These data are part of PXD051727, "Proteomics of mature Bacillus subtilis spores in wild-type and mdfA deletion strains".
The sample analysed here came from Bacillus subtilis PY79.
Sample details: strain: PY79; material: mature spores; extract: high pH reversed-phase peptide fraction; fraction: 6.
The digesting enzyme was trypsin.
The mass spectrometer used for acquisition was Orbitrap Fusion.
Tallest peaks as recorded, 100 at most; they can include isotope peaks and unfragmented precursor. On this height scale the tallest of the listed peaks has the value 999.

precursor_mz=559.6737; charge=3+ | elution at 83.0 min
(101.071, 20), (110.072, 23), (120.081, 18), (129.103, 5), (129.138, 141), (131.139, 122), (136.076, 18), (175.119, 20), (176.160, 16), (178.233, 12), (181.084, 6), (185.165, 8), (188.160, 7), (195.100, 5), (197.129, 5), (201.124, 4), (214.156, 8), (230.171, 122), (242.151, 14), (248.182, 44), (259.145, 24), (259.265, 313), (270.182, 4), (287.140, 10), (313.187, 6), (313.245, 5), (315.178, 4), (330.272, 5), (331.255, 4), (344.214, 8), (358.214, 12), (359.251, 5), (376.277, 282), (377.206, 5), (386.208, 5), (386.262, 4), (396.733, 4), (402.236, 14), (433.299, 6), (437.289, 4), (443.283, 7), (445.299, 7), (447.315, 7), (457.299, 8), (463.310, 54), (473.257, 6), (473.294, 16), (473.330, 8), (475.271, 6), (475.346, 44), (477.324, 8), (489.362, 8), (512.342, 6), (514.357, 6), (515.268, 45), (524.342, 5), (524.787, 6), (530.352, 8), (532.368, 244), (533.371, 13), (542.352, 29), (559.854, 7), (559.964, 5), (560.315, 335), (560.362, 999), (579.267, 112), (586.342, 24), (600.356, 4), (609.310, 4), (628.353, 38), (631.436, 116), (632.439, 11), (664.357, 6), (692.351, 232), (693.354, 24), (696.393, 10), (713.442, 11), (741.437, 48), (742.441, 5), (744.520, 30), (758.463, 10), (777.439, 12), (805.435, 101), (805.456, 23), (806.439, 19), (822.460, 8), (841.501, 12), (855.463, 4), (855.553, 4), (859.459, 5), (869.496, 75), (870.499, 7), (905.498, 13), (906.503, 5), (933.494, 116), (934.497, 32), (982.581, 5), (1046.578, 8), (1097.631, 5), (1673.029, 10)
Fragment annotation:
ion	m/z
y1 +K[TMT6plex]	376.277
y2 +V	475.346
y3 +G	532.368
y4 +V	631.436
y5 +I	744.520
b1 +[TMT6plex]-M[Oxidation]	377.206
b3 +SD	579.267
b4 +L	692.351
b5 +L	805.435
b6 +Q	933.494
b7 +I	1046.578
y1-NH3	359.251
y3-H2O	514.357
y6-NH3	855.553
b3-CH4SO	515.268
b4-CH4SO	628.353
b5-CH4SO	741.437
b6-CH4SO	869.496
b7-CH4SO	982.581
a4	664.357
a5	777.439
a6	905.498
int(LQ-CO)	214.156
int(LQ)	242.151
int(IVG)	270.182
Imm-Q	101.071
intact tag	230.171
tag reporter	129.138
tag reporter	131.139
y3 13C	533.371
y4 13C	632.439
b4 13C	693.354
b5-CH4SO 13C	742.441
b5 13C	806.439
b6-CH4SO 13C	870.499
a6 13C	906.503
b6 13C	934.497
Top candidate: [TMT6plex]-M[Oxidation]SDLLQIVGVK[TMT6plex] (prob. 99%)
Elemental formula: C69[13C]8H135N15[15N]2O21S | Error: +2.6 ppm | Intensity explained: 48% | Backbone bonds with an ion: 9 of 10 | Measured neutral mass: 1675.999 Da | Residues the ladder does not order: S2-D3